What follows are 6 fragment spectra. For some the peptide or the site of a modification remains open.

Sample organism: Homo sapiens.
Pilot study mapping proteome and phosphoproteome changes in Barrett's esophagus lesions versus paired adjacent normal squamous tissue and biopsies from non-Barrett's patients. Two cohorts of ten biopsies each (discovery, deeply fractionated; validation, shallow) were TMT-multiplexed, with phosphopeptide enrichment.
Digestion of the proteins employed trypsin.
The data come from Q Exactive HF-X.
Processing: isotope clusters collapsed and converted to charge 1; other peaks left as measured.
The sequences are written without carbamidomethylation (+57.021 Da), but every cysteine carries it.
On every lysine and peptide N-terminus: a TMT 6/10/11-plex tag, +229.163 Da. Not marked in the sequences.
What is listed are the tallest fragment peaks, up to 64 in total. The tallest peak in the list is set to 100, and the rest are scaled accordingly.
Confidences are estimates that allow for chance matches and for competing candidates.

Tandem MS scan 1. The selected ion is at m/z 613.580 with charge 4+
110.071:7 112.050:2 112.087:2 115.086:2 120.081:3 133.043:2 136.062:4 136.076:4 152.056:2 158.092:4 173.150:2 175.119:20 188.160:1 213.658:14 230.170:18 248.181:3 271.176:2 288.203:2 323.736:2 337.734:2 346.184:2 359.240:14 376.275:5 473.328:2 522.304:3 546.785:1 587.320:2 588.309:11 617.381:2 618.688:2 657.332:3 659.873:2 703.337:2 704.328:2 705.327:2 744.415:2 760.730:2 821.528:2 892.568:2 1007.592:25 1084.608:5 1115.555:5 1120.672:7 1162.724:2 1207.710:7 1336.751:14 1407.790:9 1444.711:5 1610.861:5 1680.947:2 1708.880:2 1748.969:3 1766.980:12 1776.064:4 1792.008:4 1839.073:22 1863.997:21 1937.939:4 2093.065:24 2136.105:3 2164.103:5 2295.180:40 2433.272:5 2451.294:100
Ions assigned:
m/z 175.119: y1+ +R
m/z 288.203: y2+ +L
m/z 359.240: y3+ +A
m/z 588.309: y5+ +ND
m/z 703.337: y6+ +N[Deamidated]
m/z 1115.555: y10+
m/z 1444.711: y13+ +LSE
m/z 337.734: b2++ +SK
m/z 821.528: b3+ +F
m/z 892.568: b4+ +A
m/z 1007.592: b5+ +D
m/z 1120.672: b6+ +L
m/z 1207.710: b7+ +S
m/z 1336.751: b8+ +E
m/z 1407.790: b9+ +A
m/z 1748.969: b12+ +ANR
m/z 1863.997: b13+ +N[Deamidated]
m/z 2093.065: b15+ +ND
m/z 2164.103: b16+ +A
m/z 158.092: y1-NH3+
m/z 271.176: y2-NH3+
m/z 659.873: b8-H2O++
m/z 2136.105: a16+
m/z 2451.294: precursor+
m/z 112.087: immonium R-NH3
m/z 120.081: immonium F
m/z 230.170: whole tag
Proposed peptides: {"SKFADLSEAANRN[Deamidated]NDALR": "highly likely"}
Bonds covered: 13 of 17

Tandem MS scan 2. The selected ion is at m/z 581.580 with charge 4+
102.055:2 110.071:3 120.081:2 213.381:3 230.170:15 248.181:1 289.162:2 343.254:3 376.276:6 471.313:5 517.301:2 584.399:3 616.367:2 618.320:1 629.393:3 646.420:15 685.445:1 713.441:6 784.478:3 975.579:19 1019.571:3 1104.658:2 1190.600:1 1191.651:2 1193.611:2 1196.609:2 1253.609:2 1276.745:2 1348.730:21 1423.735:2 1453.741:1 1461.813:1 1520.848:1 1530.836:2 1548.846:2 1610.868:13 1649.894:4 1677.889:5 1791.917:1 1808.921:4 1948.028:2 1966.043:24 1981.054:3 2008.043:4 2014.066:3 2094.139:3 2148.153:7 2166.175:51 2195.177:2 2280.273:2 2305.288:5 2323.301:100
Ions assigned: none made
Proposed peptides: unidentified

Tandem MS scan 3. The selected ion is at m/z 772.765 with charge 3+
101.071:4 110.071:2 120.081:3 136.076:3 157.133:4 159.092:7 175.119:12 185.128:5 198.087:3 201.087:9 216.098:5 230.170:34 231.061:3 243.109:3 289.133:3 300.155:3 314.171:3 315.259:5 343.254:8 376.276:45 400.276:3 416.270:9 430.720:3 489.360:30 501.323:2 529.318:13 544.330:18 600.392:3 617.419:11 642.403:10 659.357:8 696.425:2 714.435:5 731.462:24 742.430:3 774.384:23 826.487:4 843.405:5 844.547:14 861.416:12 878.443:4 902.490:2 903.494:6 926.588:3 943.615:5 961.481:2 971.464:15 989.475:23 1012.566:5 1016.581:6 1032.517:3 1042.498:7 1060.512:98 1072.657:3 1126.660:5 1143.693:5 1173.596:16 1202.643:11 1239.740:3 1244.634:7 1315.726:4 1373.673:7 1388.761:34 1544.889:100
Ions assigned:
m/z 376.276: y1+ +K
m/z 489.360: y2+ +L
m/z 617.419: y3+ +Q
m/z 731.462: y4+ +N
m/z 844.547: y5+ +L
m/z 943.615: y6+ +V
m/z 1072.657: y7+ +E
m/z 1143.693: y8+ +A
m/z 416.270: b2+ +SV
m/z 544.330: b3+ +Q
m/z 659.357: b4+ +N[Deamidated]
m/z 774.384: b5+ +D
m/z 861.416: b6+ +S
m/z 989.475: b7+ +Q
m/z 1060.512: b8+ +A
m/z 1173.596: b9+ +I
m/z 1244.634: b10+ +A
m/z 1373.673: b11+ +E
m/z 600.392: y3-NH3+
m/z 714.435: y4-NH3+
m/z 926.588: y6-NH3+
m/z 1126.660: y8-NH3+
m/z 843.405: b6-H2O+
m/z 971.464: b7-H2O+
m/z 1042.498: b8-H2O+
m/z 961.481: a7+
m/z 1032.517: a8+
m/z 157.133: int AI-CO
m/z 185.128: int AI
m/z 198.087: int SQ-H2O
m/z 201.087: int AE
m/z 216.098: int SQ
m/z 231.061: int N[Deamidated]D
m/z 243.109: int NQ
m/z 300.155: int AEV
m/z 314.171: int IAE
m/z 101.071: immonium Q
m/z 230.170: whole tag
Proposed peptides: {"SVQN[Deamidated]DSQAIAEVLNQLK": "almost certain"}
Bonds covered: 15 of 16

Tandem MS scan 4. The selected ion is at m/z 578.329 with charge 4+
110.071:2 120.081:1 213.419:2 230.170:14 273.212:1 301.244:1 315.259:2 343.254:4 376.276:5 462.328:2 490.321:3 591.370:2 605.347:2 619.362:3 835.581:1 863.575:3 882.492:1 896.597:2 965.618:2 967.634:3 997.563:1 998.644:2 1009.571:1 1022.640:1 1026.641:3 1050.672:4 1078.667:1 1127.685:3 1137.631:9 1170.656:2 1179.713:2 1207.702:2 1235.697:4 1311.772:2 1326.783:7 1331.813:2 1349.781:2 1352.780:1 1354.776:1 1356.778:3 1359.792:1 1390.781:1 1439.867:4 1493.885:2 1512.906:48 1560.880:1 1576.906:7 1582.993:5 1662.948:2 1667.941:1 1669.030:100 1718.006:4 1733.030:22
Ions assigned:
m/z 376.276: y1+ +K
m/z 490.321: y2+ +N
m/z 605.347: y3+ +D
m/z 1009.571: b5+
m/z 1137.631: b6+ +Q
m/z 1349.781: b8+ +VL
m/z 230.170: whole tag
Proposed peptides: {"DGKYSQVLAN[Deamidated]GLDNK": "more likely than not"}

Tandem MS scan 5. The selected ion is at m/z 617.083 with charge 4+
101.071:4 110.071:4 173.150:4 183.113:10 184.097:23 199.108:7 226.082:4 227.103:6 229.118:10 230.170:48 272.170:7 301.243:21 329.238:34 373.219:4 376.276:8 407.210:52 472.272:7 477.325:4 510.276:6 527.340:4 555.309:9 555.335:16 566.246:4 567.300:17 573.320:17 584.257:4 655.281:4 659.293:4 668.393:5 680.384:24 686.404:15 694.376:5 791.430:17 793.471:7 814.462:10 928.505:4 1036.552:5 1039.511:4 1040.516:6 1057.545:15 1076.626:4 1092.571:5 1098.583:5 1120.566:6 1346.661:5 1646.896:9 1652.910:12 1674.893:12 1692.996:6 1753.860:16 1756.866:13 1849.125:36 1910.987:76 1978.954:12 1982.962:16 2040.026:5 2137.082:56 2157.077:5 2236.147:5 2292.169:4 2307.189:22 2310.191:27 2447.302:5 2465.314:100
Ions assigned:
m/z 376.276: y1+ +K
m/z 477.325: y2+ +T
m/z 694.376: y4+ +GC
m/z 791.430: y5+ +P
m/z 1039.511: y7+ +PE[Cation:Na]
m/z 1910.987: y13+
m/z 2040.026: y14+ +E
m/z 2137.082: y15+ +P
m/z 329.238: b1+ +V
m/z 555.335: b3+ +PE
m/z 1674.893: b11+
m/z 1120.566: y8-H2O+
m/z 301.243: a1+
m/z 527.340: a3+
m/z 1646.896: a11+
m/z 2465.314: precursor+
m/z 230.170: whole tag
Proposed peptides: {"VPEPGCTKVPEPGCTK + a sodium ion in place of a proton (+21.982 Da) (site open)": "highly likely"}

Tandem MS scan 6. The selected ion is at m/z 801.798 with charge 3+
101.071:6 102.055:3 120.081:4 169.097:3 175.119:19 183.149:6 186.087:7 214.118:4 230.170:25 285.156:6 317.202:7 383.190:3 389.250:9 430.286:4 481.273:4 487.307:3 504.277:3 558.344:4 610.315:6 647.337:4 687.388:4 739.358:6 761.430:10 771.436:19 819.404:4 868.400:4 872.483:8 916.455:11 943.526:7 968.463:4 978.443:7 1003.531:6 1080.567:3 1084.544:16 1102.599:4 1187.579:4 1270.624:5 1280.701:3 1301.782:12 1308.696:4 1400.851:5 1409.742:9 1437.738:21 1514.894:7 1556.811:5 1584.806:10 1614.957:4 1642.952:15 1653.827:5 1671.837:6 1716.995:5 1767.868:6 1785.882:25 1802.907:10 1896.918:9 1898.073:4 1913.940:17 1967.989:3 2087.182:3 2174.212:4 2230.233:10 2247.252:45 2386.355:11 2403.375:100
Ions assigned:
m/z 175.119: y1+ +R
m/z 761.430: y7+
m/z 1003.531: y9+ +NQ
m/z 1102.599: y10+ +V
m/z 1716.995: y14+
m/z 2087.182: y17+ +LQE
m/z 317.202: b1+ +S
m/z 430.286: b2+ +L
m/z 558.344: b3+ +Q
m/z 687.388: b4+ +E
m/z 1301.782: b8+
m/z 1400.851: b9+ +V
m/z 1514.894: b10+ +N
m/z 1642.952: b11+ +Q
m/z 1898.073: b14+ +PAS
m/z 1614.957: a11+
m/z 2403.375: precursor+
m/z 101.071: immonium Q
m/z 102.055: immonium E
m/z 120.081: immonium F
m/z 230.170: whole tag
Proposed peptides: {"SLQESGLKVNQPASFAIR": "almost certain"}
Bonds covered: 10 of 17
Cleavage: one end was not made by the enzyme